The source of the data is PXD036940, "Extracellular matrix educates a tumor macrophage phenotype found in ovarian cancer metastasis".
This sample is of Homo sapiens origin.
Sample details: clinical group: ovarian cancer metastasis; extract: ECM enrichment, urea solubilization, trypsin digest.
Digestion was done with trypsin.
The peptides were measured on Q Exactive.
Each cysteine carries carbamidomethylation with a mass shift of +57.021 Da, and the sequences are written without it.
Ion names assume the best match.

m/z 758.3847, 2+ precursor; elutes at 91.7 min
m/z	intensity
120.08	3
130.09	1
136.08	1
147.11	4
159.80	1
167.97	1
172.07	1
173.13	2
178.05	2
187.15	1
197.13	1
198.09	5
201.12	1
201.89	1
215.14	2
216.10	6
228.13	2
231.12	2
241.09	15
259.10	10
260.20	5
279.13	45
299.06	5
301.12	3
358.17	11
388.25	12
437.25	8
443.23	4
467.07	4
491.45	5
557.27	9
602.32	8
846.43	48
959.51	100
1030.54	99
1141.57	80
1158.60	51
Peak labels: {"y1-NH3": 130.09, "y1": 147.11, "internal-QV": 228.13, "b2-H2O": 241.09, "b2": 259.10, "y2": 260.20, "b3": 358.17, "y4": 388.25, "b5": 557.27, "y8": 846.43, "y9": 959.51, "y10": 1030.54, "y11-NH3": 1141.57, "y11": 1158.60}
Call: [Carbamyl]-SQVQALDDEVGALK
Conf.: strong, 90%
Alternative assignments: nothing close
Formula: C63H106N18O25
Intensity explained: 80%
Bond coverage: 8 of 13
Organism: Homo sapiens